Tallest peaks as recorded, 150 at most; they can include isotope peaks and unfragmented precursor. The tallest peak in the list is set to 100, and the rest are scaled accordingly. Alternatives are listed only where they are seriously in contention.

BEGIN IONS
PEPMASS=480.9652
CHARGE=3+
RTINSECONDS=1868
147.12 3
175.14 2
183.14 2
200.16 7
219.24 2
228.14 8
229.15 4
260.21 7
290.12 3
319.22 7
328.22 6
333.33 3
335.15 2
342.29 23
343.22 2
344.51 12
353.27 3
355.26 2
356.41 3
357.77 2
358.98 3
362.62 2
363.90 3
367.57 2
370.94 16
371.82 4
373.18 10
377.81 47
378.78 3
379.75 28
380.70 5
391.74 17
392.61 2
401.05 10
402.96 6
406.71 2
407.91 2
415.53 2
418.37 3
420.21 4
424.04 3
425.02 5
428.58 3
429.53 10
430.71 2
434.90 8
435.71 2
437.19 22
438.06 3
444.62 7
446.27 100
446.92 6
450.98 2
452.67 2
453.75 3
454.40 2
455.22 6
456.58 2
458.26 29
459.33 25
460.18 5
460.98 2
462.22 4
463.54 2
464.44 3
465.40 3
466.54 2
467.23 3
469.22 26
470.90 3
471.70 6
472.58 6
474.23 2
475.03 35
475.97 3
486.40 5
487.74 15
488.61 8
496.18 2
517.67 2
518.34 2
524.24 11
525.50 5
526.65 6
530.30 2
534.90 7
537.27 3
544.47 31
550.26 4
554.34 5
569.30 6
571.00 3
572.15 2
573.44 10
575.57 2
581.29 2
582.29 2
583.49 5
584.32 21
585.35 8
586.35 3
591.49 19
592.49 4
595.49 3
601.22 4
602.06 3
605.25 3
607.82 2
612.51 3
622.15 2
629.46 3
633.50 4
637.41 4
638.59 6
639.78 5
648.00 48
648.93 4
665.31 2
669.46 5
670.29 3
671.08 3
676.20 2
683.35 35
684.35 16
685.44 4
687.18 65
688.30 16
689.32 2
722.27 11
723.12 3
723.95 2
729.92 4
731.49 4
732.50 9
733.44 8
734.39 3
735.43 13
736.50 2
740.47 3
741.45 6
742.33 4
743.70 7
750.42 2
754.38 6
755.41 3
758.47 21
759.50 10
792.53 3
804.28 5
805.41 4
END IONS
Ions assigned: 147.12 = y(1); 260.21 = y(2); 373.18 = y(3); 486.40 = y(4); 573.44 = y(5); 687.18 = y(6); 344.51 = y(6)^2; 758.47 = y(7); 379.75 = y(7)^2; 429.53 = y(8)^2; 458.26 = y(9)^2; 584.32 = b(6); 683.35 = b(7); 342.29 = b(7)^2; 754.38 = b(8); 377.81 = b(8)^2; 591.49 = b(12)^2; 648.00 = b(13)^2; 370.94 = y(7)-18^2; 469.22 = y(4)-17 or b(10)-18^2; 475.03 = prec-18^3; 585.35 = b(6) isotope; 684.35 = b(7) isotope; 688.30 = y(6) isotope; 755.41 = b(8) isotope; 759.50 = y(7) isotope
Best hit: KGIDLGVANSILIK
Assignment confidence: 0.99
Calculated monoisotopic mass: 1439.8712 Da
Mass error: +1.8 ppm
Explained intensity: 44%
Bond coverage: 9 of 13
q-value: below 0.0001
Neutral mass: 1439.874 Da

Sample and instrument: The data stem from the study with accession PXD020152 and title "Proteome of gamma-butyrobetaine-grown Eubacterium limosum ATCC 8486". Organism: Eubacterium limosum. The protein sample was treated with trypsin for digestion. What were the spectra measured on? Orbitrap Fusion. The fragment scans are low resolution (about ±0.5 m/z).